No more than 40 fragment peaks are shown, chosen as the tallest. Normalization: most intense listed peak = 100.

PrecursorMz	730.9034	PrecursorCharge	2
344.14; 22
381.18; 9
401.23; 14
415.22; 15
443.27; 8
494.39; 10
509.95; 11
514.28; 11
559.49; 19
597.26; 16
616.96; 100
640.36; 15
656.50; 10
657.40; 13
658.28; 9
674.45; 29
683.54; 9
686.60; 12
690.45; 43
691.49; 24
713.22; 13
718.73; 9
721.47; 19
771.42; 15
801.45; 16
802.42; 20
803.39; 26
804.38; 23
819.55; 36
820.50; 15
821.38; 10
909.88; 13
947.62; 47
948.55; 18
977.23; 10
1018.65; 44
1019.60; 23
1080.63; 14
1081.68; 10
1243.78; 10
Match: IDDVAKEPVLYAK
Est. probability: 99%
Alternatives: n/a
Molecular formula: C67H109N15O21 | Monoisotopic mass: 1459.7922 Da | Backbone bonds with an ion: 10 of 12 | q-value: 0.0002 | Protein match: Methyltransferase FkbM domain-containing protein (CHLRE_09g386756v5, A0A2K3DCH6) | Position in protein: 103-115 | Protein's organism: Chlamydomonas reinhardtii | Neutral mass: 1459.792 Da
Identified fragments:
616.96 → y11 2+
947.62 → y8
1018.65 → y9
690.45 → y6
819.55 → y7
674.45 → y12 2+
691.49 → y6 isotope
1019.60 → y9 isotope
344.14 → b3
802.42 → y7-NH3
559.49 → y10 2+
948.55 → y8 isotope
801.45 → y7-H2O
771.42 → b7
415.22 → a4
820.50 → y7 isotope
1080.63 → b10
509.95 → y9 2+
514.28 → b5
494.39 → y4
1243.78 → b11
1081.68 → b10 isotope
381.18 → y3
443.27 → b4

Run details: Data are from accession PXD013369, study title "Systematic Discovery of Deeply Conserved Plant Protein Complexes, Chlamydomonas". Taxonomy: Chlamydomonas reinhardtii. Digestion: trypsin. Fragment tolerance: 0.5 m/z.